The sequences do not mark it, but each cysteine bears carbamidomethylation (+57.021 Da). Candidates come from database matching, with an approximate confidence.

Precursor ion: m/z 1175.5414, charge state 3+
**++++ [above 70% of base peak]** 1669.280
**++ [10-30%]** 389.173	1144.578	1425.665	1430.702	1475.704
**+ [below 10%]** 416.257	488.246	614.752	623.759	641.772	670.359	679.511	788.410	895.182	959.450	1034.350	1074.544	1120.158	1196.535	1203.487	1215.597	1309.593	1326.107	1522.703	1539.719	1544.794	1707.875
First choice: no reliable match
Precursor neutral mass: 3523.602 Da

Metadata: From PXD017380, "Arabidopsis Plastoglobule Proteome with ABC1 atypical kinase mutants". Organism: Arabidopsis thaliana. Conditions of this sample: strain: Col-0; time: 2.5 weeks growth; medium: soil, 16 hour photoperiod. Digestion of the proteins employed trypsin. The instrument used was Q Exactive.